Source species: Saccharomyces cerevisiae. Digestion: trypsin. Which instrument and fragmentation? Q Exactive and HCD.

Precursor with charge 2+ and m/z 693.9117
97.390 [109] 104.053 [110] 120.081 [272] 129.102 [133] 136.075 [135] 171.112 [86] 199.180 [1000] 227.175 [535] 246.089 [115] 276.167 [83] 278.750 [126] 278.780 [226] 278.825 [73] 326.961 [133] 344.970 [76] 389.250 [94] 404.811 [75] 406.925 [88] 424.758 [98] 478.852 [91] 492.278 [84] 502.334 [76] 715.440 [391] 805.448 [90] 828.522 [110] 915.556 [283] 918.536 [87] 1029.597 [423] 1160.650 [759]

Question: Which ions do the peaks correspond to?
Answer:
199.180,a(2)
1160.650,y(10)
227.175,b(2)
1029.597,y(9)
715.440,y(6)
915.556,y(8)
246.089,int MN
104.053,immonium M
828.522,y(7)
389.250,y(3)
276.167,y(2)
502.334,y(4)

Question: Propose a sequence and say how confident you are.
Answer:
  IIMNSINVLLTR (prob. 0.99)

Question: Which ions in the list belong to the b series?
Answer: b2.

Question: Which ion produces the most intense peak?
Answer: The peak at m/z 199.180 is a(2): the first 2 residues (II), charge 1+, minus CO.